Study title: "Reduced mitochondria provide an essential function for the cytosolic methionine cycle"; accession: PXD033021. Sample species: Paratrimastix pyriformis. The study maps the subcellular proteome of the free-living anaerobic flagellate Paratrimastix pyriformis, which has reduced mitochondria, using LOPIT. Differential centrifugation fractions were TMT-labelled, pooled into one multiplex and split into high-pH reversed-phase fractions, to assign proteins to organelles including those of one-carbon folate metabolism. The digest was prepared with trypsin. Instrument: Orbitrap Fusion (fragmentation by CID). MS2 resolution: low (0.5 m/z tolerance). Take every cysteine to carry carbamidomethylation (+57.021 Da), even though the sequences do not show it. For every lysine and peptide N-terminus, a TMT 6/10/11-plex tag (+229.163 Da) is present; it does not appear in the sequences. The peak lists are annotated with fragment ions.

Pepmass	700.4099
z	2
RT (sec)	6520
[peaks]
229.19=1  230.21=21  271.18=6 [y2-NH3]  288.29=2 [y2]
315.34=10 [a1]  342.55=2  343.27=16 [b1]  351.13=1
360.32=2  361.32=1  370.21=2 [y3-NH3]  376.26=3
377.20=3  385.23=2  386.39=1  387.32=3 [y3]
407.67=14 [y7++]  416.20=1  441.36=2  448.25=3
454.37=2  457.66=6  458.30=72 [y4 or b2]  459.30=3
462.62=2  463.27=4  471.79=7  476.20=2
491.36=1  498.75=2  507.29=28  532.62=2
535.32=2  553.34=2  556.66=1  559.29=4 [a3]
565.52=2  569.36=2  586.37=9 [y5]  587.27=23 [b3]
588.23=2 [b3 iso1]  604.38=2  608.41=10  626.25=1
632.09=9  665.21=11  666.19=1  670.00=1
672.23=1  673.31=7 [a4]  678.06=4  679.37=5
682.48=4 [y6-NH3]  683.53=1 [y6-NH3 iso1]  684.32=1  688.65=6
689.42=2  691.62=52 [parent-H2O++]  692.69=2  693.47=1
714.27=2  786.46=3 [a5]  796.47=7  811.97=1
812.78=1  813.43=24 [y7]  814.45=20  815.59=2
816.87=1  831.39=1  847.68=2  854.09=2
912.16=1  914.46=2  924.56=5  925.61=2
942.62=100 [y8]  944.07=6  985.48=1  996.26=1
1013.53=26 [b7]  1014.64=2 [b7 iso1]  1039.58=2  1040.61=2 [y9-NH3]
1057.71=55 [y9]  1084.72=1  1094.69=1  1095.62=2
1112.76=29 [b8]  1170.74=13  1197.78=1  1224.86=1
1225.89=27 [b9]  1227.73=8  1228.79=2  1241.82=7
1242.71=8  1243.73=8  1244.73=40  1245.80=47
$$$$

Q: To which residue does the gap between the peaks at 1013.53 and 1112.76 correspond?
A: The peaks are 99.23 apart, matching valine (V) with residue mass 99.07.

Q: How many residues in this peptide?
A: Residue count: 10.

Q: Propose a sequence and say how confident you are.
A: IDENLQAVLR
How sure: 99%

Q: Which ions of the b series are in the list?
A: b1, b3, b7, b8 and b9.